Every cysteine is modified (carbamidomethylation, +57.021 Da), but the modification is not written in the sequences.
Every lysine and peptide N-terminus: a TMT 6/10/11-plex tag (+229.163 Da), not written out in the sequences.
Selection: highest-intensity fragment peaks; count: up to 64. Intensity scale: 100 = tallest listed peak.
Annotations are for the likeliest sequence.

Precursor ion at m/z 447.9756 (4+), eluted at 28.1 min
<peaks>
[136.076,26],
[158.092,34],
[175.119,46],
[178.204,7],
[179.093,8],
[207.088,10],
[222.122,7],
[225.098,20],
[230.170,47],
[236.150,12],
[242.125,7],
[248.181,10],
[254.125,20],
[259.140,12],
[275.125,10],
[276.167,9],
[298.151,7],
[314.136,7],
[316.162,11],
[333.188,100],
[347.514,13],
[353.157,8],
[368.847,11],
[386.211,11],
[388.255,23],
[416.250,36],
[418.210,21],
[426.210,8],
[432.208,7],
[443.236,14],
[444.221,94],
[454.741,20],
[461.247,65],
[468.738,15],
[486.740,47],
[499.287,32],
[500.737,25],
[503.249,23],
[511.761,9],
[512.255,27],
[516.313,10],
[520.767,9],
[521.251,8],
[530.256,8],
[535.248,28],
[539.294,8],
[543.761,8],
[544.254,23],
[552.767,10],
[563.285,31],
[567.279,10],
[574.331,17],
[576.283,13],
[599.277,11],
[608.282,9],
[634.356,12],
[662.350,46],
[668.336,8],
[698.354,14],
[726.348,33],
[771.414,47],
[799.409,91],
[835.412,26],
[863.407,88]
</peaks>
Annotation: 175.119 y1 +R | 276.167 y2 +T | 333.188 y3 +G | 461.247 y4 +Q | 574.331 y5 +L | 416.250 b1 +W | 563.285 b2 +M(+15.99) | 726.348 b3 +Y | 863.407 b4 +H | 432.208 b4++ | 500.737 b5++ +H | 544.254 b6++ +S | 608.282 b7++ +Q | 158.092 y1-NH3 | 259.140 y2-NH3 | 316.162 y3-NH3 | 443.236 y4-H2O | 444.221 y4-NH3 | 222.122 y4-H2O++ | 771.414 y7-H2O | 386.211 y7-H2O++ | 454.741 y8-H2O++ | 499.287 b2-CH4SO | 662.350 b3-CH4SO | 799.409 b4-CH4SO | 535.248 b6-H2O++ | 599.277 b7-H2O++ | 388.255 a1 | 698.354 a3 | 835.412 a4 | 207.088 HS-H2O internal | 225.098 HS internal | 275.125 HH internal | 353.157 HSQ internal | 136.076 immonium Y | 230.170 tag ion
Top hit: WM(+15.99)YHHSQLQGTR
ID confidence: 0.99
Calculated monoisotopic mass: 1787.8729 Da
Precursor mass error: +0.2 ppm
Matched intensity: 76%
Bond coverage: 11 of 11
From protein: Aflatoxin B1 aldehyde reductase member 2 (Akr7a2, Q8CG76)
Species: Mus musculus
Precursor neutral mass: 1787.873 Da

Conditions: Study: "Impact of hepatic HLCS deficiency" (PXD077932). The sample is from Mus musculus. Cleaved with trypsin. MS/MS on Orbitrap Fusion Lumos, fragmentation by HCD.